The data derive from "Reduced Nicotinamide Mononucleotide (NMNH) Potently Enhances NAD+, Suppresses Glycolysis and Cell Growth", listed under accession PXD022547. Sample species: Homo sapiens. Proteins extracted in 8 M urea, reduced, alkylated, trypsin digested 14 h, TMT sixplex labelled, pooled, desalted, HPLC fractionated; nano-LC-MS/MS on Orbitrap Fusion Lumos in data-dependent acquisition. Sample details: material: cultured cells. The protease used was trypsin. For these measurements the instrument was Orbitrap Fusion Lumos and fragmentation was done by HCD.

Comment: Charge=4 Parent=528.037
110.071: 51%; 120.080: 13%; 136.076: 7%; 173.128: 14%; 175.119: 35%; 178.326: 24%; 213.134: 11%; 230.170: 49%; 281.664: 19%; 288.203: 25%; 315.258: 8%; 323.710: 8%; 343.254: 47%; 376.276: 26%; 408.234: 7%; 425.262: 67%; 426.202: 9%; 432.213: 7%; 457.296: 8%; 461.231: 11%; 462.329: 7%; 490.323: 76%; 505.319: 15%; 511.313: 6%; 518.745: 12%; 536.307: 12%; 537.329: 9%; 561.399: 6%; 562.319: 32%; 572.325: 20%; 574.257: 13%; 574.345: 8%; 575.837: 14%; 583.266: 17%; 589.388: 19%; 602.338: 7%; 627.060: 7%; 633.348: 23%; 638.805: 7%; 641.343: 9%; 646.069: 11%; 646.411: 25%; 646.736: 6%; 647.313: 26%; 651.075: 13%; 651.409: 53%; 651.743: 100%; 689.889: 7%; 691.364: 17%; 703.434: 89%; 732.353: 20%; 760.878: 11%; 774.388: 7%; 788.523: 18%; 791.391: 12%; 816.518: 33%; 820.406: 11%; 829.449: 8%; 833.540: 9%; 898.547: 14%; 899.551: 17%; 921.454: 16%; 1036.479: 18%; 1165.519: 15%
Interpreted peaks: y1 +R at 175.12; y2 +L at 288.20; y3 +H at 425.26; y3²⁺ at 213.13; y4 +H at 562.32; y4²⁺ at 281.66; y5 +E at 691.36; y6 +E at 820.41; y7 +T at 921.45; y7²⁺ at 461.23; y8 +D at 1036.48; y8²⁺ at 518.75; y9 +E at 1165.52; y9²⁺ at 583.27; b8²⁺ at 537.33; y3-NH3 at 408.23; y9-H2O²⁺ at 574.26; int. K(tmt)ED at 602.34; Imm-H at 110.07; Imm-F at 120.08; cleaved tag at 230.17
Top hit: IFVGGIK(tmt)EDTEEHHLR (confidence 50%); LFVGGIK(tmt)EDTEEHHLR (confidence 50%)
Mass alone cannot separate the I and L versions.
Precursor neutral mass: 2108.119 Da